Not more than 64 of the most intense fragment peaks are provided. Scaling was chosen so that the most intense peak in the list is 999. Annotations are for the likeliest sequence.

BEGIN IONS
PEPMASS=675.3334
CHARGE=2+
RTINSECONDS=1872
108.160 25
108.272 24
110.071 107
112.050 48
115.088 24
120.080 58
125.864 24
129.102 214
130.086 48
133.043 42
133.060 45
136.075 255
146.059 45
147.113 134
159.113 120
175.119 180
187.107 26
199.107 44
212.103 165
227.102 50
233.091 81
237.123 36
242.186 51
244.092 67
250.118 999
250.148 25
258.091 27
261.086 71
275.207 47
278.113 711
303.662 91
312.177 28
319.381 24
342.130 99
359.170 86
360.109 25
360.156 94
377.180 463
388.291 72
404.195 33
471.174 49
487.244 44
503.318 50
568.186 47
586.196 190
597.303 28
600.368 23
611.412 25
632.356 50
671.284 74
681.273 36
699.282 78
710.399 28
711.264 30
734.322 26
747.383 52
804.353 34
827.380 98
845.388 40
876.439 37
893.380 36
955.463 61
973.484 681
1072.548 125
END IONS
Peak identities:
m/z 147.11: y1 +K
m/z 275.21: y2 +K
m/z 388.29: y3 +L
m/z 503.32: y4 +D
m/z 632.36: y5 +E
m/z 747.38: y6 +D
m/z 973.48: y8 +PE
m/z 487.24: y8^2
m/z 1072.55: y9 +V
m/z 278.11: b2 +NY
m/z 377.18: b3 +V
m/z 129.10: y1-H2O
m/z 130.09: y1-NH3
m/z 955.46: y8-H2O
m/z 261.09: b2-NH3
m/z 359.17: b3-H2O
m/z 360.16: b3-NH3
m/z 250.12: a2
m/z 199.11: internal PE-CO
m/z 227.10: internal PE
m/z 242.19: internal LK
m/z 342.13: internal PED
m/z 471.17: internal PEDE
m/z 586.20: internal PEDED
m/z 699.28: internal PEDEDL
m/z 136.08: immonium Y
Interpretation: NYVPEDEDLKK [99%]
PTMs: none; Calculated monoisotopic mass: 1348.6511 Da; Observed mass: 1348.652 Da; Order not fixed by the main ion series: N1-Y2, P4-E5

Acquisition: The study's record names Caenorhabditis elegans and Homo sapiens. The protein sample was treated with trypsin for digestion. Instrument: Q Exactive HF (fragmentation by HCD).